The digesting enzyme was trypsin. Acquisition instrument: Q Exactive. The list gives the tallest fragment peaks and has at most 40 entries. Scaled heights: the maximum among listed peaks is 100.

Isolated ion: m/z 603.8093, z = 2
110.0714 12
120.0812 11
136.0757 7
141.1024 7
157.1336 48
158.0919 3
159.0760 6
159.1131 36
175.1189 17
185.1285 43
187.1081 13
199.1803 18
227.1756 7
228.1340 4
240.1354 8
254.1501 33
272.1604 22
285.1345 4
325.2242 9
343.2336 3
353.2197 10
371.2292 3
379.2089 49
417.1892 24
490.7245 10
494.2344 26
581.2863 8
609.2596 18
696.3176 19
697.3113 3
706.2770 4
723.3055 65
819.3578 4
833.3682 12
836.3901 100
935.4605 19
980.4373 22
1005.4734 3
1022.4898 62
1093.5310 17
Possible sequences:
- LASVLNDDGFR (99%)
Theoretical neutral mass: 1205.6041 Da
Intensity explained: 78%
Backbone bonds with an ion: 9 of 10
Residues the ladder does not order: G9-F10
Peak annotations:
110.0714 12 ?
120.0812 11 imm(F)
136.0757 7 ?
141.1024 7 ?
157.1336 48 a2
158.0919 3 y1-NH3
159.0760 6 int. AS
159.1131 36 int. SV-CO
175.1189 17 y1
185.1285 43 b2
187.1081 13 int. SV
199.1803 18 ?
227.1756 7 ?
228.1340 4 int. LN
240.1354 8 ?
254.1501 33 b3-H2O
272.1604 22 b3
285.1345 4 ?
325.2242 9 ?
343.2336 3 a4
353.2197 10 b4-H2O
371.2292 3 b4
379.2089 49 y3
417.1892 24 ?
490.7245 10 ?
494.2344 26 y4
581.2863 8 ?
609.2596 18 y5
696.3176 19 ?
697.3113 3 ?
706.2770 4 y6-NH3
723.3055 65 y6
819.3578 4 y7-NH3
833.3682 12 ?
836.3901 100 y7
935.4605 19 y8
980.4373 22 ?
1005.4734 3 ?
1022.4898 62 y9
1093.5310 17 y10